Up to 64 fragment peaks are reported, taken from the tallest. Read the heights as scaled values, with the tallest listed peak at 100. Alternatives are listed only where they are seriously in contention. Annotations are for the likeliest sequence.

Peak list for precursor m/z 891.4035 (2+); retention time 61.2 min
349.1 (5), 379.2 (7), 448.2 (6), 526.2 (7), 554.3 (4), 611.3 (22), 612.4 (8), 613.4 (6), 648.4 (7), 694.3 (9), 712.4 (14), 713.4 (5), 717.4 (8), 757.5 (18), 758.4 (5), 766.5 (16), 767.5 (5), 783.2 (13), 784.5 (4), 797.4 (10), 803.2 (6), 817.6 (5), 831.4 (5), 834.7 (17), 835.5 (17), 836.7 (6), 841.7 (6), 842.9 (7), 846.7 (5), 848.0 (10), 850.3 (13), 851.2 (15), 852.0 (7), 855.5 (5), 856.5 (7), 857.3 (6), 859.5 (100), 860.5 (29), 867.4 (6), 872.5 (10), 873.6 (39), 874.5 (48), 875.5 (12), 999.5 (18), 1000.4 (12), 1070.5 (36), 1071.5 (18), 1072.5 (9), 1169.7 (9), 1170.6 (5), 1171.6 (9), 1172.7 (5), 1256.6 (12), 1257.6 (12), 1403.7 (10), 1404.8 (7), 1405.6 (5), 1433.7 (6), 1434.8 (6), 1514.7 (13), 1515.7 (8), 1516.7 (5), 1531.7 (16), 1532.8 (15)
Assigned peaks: [(349.1, "y2 +C[Propionamide]R"), (448.2, "y3 +V"), (611.3, "y4 +Y"), (797.4, "y6 +GE"), (999.5, "y8 +DS"), (1070.5, "y9 +A"), (1169.7, "y10 +V"), (1256.6, "y11 +S"), (1403.7, "y12 +M[Oxidation]"), (1531.7, "y13 +Q"), (379.2, "b3 +LHQ"), (526.2, "b4 +M[Oxidation]"), (712.4, "b6 +SV"), (1171.6, "b11"), (1433.7, "b13 +YV"), (717.4, "b13^2+"), (867.4, "y7-NH3"), (1514.7, "y13-NH3"), (757.5, "y13-H2O^2+"), (694.3, "b6-H2O"), (766.5, "y13^2+ or b7-NH3"), (612.4, "y4 iso1"), (713.4, "b6 iso1"), (1000.4, "y8 iso1"), (1071.5, "y9 iso1"), (1170.6, "y10 iso1"), (1172.7, "b11 iso1"), (1257.6, "y11 iso1"), (1404.8, "y12 iso1"), (1434.8, "b13 iso1"), (1515.7, "y13-NH3 iso1"), (1532.8, "y13 iso1")]
Peptide call: LHQM[Oxidation]SVADSGEYVC[Propionamide]R (confidence 75%)
Precursor neutral mass: 1780.792 Da

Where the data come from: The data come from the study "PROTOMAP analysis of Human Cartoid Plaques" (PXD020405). The sample was prepared from Homo sapiens. Sample details: material: carotid atherosclerotic plaque tissue; clinical group: carotid atherosclerosis; method: SDS-PAGE in-gel tryptic digest, label-free LC-MS/MS; fraction: gel band 2. The proteins were cleaved with trypsin. Method used for fragmentation: CID. Fragment tolerance: 0.5 m/z.